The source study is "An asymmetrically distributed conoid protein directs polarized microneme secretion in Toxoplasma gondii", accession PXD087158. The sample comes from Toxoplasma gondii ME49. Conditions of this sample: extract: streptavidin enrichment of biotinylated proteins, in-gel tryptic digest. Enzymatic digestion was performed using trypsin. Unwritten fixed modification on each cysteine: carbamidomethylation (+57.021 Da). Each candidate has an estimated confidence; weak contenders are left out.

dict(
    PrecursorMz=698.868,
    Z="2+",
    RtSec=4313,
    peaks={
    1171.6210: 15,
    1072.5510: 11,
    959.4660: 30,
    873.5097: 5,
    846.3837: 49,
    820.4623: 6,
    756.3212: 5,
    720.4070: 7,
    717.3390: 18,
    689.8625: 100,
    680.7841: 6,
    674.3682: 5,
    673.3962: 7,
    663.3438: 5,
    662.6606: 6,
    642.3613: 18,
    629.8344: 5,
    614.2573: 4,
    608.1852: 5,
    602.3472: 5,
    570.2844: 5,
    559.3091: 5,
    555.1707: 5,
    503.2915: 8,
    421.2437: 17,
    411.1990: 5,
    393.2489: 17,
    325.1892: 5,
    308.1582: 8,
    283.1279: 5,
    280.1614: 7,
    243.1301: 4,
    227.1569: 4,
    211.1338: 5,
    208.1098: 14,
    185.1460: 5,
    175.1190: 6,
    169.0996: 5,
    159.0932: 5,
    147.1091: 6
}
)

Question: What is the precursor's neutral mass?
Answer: 1395.721 Da, which is the difference m/z − 1.00728 multiplied by 2.

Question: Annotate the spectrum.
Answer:
175.1190,y1
208.1098,b2-18
308.1582,b3-17
325.1892,b3
421.2437,b4-17
689.8625,p-18^2
717.3390,y5
846.3837,y6
959.4660,y7
1072.5510,y8
1171.6210,y9

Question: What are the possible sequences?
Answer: QPVLIEFMTYR, probability 99%